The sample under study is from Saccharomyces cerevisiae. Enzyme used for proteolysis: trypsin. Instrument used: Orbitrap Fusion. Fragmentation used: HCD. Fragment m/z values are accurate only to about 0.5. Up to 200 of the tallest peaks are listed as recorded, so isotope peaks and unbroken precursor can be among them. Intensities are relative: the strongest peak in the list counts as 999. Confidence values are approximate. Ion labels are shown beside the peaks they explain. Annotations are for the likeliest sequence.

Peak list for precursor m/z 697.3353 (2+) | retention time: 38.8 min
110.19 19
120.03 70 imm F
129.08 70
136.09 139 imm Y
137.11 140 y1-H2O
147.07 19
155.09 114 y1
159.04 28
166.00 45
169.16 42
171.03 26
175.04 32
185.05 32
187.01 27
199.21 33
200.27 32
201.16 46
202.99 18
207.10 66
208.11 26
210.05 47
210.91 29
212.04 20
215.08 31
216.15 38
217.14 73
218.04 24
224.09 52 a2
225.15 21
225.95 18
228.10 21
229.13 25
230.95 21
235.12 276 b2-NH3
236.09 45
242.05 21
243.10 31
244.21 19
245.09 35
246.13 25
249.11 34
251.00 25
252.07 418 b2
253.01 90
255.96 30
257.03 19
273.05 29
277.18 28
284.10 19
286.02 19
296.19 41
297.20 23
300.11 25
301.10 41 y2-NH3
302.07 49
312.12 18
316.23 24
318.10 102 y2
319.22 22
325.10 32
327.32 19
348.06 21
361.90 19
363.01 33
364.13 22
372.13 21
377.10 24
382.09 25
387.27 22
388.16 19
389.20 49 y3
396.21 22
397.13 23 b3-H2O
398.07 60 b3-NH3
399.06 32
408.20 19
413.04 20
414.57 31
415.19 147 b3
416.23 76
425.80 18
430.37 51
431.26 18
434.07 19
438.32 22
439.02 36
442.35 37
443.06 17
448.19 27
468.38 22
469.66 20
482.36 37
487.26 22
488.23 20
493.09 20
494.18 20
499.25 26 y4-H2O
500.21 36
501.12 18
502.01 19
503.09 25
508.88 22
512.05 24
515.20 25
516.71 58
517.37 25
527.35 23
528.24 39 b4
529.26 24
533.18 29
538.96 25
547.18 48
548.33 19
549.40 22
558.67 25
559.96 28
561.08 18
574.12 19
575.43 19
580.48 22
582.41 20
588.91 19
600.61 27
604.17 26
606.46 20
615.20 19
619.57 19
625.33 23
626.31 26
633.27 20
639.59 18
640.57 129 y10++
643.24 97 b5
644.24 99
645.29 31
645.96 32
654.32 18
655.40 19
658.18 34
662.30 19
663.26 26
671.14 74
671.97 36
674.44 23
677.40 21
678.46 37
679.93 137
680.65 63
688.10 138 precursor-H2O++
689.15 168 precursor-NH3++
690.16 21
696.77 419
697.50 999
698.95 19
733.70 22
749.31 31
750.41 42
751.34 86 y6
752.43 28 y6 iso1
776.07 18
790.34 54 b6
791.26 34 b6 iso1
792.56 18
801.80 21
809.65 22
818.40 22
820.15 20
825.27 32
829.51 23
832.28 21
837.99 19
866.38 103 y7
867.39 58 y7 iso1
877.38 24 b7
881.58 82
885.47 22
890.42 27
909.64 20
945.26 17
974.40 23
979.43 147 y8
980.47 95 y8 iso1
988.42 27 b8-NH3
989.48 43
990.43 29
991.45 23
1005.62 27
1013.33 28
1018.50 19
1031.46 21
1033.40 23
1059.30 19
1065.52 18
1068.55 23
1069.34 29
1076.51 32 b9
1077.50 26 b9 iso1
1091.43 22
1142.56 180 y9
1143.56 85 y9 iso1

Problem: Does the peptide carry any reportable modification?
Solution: Modified: yes (a heavy SILAC label on K11).

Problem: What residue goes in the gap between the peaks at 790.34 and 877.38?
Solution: Delta = 87.04; match: serine (S) (residue mass 87.03).

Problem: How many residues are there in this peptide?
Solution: The peptide is 11 residues long.

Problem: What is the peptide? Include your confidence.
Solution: NHYLDFSQAYK(+8) (confidence 99%)

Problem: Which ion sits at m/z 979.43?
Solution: At m/z 979.43: y8, corresponding to the last 8 residues (LDFSQAYK), charge 1+.

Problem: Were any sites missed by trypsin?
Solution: None.

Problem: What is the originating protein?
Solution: Golgi to ER traffic protein 4 (GET4, Q12125), residues 268 to 278.

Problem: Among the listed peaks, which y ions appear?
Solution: y1, y2, y3, y6, y7, y8, y9 and y10.